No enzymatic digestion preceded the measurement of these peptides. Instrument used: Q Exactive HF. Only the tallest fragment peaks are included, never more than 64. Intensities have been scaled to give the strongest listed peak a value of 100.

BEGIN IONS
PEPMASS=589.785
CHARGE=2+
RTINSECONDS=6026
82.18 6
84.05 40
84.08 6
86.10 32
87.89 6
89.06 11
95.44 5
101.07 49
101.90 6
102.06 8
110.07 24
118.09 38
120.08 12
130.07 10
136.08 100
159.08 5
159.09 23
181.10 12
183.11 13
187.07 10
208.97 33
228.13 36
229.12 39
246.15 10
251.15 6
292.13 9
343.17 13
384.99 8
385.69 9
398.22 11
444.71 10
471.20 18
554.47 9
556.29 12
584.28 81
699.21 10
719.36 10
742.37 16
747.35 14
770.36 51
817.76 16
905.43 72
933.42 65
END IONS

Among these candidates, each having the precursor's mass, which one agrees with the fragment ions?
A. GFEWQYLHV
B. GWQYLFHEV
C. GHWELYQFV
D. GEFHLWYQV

The peptide is GEFHLWYQV (D).

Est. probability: 99%
Annotation: 84.05 E-H2O immonium, 86.10 L/I immonium, 101.07 Q immonium, 102.06 E immonium, 110.07 H immonium, 118.09 y1, 120.08 F immonium, 136.08 Y immonium, 159.08 a2, 159.09 W immonium, 187.07 b2, 228.13 y2-H2O, 229.12 y2-NH3, 246.15 y2, 251.15 HL internal, 292.13 YQ internal, 385.69 b6^2+, 398.22 FHL internal, 471.20 b4, 556.29 a5, 584.28 b5, 742.37 a6, 770.36 b6, 905.43 a7, 933.42 b7